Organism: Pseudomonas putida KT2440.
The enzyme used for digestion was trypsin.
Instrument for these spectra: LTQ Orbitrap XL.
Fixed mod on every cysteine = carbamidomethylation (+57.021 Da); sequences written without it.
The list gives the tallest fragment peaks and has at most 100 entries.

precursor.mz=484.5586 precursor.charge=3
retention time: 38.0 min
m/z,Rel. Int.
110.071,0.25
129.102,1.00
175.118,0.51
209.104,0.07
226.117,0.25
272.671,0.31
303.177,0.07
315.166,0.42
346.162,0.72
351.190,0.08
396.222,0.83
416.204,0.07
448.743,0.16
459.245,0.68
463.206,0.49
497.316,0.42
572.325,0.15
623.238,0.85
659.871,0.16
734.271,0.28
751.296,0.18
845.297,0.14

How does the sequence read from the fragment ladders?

The precursor's neutral mass is 1450.654 Da, given m/z 484.5586 and charge 3+.

y series, C-terminal residue first, counted from water plus a proton (19.018):
y1 175.118: +156.100 = R
y2 303.177: +128.059 = Q
y3 463.206: +160.029 = C(+57.02)
y4 623.238: +160.032 = C(+57.02)
y5 751.296: +128.058 = Q
What remains between the final y ion and the whole peptide (MH+)? 700.37 = a gap (residues unknown)

b-ion ladder, read starting at the N-terminus, from a single proton (1.007):
b2 209.104: +208.097 = a gap that fits A + H (order open)
b3 346.162: +137.058 = H
b4 459.245: +113.083 = L/I
b5 572.325: +113.080 = L/I

Given the precursor mass, the b ion at 572.325 and the y ion at 751.296 break bonds that are 129.05 apart: E

Combined: [208.097]HLLEQCCQR. These steps give only the mass of each gap. L is written for L/I.

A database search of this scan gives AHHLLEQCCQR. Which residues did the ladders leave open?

AH accounts for the 208.097 gap (calc. 208.096).
Peptide mass: 1450.656 Da (calculated).

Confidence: 99%
Matched peaks: y1 +R (175.12), y2 +Q (303.18), y3 +C (463.21), y4 +C (623.24), y5 +Q (751.30), b2 +AH (209.10), b3 +H (346.16), b4 +L (459.25), b5 +L (572.33), b6++ +E (351.19), y5-NH3 (734.27), immonium H (110.07)